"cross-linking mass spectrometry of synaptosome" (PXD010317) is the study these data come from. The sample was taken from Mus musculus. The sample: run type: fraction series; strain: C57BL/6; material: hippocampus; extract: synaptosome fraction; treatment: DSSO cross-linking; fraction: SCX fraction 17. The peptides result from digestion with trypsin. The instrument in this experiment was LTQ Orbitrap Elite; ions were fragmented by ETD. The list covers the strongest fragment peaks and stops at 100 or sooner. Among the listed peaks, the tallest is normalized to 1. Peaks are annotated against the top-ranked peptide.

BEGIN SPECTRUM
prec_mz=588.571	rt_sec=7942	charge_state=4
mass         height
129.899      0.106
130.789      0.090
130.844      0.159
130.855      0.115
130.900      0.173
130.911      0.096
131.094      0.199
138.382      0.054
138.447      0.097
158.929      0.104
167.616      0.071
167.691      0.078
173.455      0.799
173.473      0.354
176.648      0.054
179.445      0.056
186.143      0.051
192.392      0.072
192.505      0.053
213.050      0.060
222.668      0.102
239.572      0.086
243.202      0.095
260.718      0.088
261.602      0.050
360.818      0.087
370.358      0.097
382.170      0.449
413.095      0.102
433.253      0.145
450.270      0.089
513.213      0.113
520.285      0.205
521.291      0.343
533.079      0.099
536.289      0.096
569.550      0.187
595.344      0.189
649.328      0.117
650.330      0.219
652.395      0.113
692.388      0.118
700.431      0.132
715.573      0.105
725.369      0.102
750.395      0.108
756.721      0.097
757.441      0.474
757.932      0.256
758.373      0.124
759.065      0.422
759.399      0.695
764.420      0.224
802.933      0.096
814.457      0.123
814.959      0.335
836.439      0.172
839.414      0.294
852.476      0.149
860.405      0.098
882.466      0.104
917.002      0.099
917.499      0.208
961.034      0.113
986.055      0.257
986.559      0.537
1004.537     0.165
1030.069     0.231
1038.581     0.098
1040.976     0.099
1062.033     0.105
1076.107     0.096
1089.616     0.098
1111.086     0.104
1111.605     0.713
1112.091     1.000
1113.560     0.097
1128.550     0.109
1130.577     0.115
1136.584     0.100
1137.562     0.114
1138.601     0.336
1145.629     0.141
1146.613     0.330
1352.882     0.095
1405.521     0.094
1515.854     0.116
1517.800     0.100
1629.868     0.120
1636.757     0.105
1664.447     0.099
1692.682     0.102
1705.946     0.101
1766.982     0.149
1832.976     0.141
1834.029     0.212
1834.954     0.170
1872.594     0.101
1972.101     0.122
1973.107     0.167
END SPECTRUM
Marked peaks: y(7) = 764.420 | z(1) = 131.094 | z(4) = 433.253 | z(5) = 520.285 | z(6) = 649.328 | z(13)^2 = 700.431 | z(14)^2 = 757.441 | z(15)^2 = 814.457 | z(18)^2 = 986.055 | z(20)^2 = 1111.086 | c(3) = 382.170 | c(4) = 513.213 | c(6) = 725.369 | c(7) = 839.414 | c(14)^2 = 802.933 | c(15)^2 = 852.476 | c(16) = 1832.976 | c(16)^2 = 917.002 | c(20)^2 = 1111.605 | z(5)+H = 521.291 | z(8)+H = 836.439 | z(18)+H = 1972.101 | c(16)^2 isotope = 917.499 | z(18)^2 isotope = 986.559 | z(18)+H isotope = 1973.107
Candidates: {"NYSMIVNNLLKPISVESSSKK": "99%"}
Theoretical neutral mass: 2350.2566 Da
Share of listed intensity explained: 33%
Backbone bonds with an ion: 11 of 20
Observed mass: 2350.255 Da